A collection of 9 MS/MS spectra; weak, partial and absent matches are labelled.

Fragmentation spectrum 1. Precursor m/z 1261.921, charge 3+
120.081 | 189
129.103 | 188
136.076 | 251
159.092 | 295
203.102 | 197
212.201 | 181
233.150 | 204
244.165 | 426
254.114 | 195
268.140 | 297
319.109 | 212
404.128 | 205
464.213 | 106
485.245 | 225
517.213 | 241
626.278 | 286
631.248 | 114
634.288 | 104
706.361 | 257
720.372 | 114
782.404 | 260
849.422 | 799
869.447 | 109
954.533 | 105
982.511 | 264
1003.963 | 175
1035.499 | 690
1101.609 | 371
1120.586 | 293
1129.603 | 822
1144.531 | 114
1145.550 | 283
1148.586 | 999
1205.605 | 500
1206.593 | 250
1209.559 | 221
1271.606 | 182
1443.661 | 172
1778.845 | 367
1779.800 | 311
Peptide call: no peptide assigned

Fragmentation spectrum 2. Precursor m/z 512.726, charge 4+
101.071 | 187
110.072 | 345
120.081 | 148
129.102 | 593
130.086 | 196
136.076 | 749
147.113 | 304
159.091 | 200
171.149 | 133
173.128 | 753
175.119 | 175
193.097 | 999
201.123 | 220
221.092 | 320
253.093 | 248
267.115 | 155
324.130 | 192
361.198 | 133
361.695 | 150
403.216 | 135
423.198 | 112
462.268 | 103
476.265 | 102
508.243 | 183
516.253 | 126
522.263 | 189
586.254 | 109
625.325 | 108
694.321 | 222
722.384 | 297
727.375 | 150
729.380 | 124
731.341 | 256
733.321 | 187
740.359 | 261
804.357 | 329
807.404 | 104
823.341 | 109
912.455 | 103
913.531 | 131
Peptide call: unknown

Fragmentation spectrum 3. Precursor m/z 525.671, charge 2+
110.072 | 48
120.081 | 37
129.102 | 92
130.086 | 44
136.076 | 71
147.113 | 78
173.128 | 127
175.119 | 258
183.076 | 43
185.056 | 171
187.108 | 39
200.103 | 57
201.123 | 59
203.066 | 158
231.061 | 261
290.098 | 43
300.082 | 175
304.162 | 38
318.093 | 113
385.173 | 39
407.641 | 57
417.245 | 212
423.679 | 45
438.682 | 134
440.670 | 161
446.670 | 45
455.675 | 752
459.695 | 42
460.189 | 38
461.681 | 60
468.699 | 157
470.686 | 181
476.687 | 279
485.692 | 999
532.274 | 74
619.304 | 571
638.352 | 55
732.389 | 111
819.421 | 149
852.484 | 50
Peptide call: not identified

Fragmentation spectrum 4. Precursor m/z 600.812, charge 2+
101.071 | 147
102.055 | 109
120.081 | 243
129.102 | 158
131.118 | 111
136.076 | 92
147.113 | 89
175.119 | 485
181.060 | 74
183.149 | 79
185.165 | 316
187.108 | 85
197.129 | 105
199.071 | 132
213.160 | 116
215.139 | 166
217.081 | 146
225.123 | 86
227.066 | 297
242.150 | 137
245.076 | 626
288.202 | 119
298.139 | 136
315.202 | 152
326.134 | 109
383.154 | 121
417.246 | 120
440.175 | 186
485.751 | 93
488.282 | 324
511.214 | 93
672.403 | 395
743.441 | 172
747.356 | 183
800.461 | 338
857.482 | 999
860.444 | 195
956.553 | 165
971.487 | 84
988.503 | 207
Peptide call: unassigned

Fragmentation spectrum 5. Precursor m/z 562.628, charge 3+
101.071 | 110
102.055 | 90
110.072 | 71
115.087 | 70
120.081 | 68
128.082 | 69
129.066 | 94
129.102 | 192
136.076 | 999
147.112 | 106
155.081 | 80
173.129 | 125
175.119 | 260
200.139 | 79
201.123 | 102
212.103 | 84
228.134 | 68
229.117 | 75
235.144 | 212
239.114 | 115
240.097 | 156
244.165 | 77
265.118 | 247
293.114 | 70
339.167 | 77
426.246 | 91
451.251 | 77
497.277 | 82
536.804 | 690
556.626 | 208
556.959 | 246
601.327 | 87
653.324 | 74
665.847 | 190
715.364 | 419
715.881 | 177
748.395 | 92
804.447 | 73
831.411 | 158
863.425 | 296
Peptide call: QQVEEPGPPARPPQR
Chance of being right: 0.90
Share of listed intensity explained: 36%
Bonds covered: 4 of 14
Peak annotations: 101.071 -> a1; 102.055 -> imm(E); 175.119 -> y1; 239.114 -> b2-H2O; 240.097 -> b2-NH3; 339.167 -> b3-NH3; 451.251 -> y8-NH3++; 536.804 -> y10++; 556.626 -> p-H2O+++; 556.959 -> p-NH3+++; 601.327 -> y11++; 665.847 -> y12++; 804.447 -> y7-NH3

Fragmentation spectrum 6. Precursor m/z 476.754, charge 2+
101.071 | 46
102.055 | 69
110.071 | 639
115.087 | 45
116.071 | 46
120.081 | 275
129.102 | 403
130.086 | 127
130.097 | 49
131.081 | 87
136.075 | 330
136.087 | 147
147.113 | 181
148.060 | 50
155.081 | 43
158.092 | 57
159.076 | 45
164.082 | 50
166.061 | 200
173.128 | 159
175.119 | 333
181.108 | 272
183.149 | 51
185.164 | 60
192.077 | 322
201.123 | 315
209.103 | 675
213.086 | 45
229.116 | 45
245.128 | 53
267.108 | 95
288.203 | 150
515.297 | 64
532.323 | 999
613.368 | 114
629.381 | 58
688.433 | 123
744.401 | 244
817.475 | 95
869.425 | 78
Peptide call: AHPDPFLR
Chance of being right: 0.65
Peak annotations: 110.071 -> imm(H); 120.081 -> imm(F); 158.092 -> y1-NH3; 175.119 -> y1; 181.108 -> a2; 209.103 -> b2; 213.086 -> internal-PD; 245.128 -> internal-PF; 288.203 -> y2; 515.297 -> y4-NH3; 532.323 -> y4; 744.401 -> y6

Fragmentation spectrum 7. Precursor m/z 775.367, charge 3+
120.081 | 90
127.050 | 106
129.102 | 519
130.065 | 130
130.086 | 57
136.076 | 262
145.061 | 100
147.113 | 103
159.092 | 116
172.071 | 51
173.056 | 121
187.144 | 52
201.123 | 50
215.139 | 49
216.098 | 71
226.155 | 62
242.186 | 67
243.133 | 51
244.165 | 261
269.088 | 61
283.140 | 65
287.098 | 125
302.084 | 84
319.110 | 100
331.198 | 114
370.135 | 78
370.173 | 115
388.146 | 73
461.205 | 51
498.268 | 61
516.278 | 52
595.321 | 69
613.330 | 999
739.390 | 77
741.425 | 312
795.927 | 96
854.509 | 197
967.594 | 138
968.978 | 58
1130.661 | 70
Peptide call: not identified

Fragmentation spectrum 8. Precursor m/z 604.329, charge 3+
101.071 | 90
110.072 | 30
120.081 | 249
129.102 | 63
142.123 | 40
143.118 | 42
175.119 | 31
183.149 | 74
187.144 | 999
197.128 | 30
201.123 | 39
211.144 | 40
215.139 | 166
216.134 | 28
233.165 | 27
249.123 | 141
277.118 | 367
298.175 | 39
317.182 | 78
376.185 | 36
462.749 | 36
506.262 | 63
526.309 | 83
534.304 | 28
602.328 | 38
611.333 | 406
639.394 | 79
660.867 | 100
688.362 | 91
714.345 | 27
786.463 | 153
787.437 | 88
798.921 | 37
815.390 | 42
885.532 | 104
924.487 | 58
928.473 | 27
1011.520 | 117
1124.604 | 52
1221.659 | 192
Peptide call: none found

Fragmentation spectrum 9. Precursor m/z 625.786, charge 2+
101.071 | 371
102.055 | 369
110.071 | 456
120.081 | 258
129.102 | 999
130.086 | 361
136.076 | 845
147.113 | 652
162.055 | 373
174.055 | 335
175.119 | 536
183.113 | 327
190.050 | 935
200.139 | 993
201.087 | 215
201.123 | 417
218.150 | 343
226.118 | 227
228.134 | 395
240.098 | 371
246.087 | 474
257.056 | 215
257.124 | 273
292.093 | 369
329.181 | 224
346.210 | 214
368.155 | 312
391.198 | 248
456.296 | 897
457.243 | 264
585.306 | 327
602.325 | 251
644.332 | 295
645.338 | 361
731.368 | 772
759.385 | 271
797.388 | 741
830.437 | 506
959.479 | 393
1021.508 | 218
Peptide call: not identified

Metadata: The sample analysed here came from Drosophila melanogaster. The proteins underwent trypsin digestion. Acquired on Q Exactive with HCD.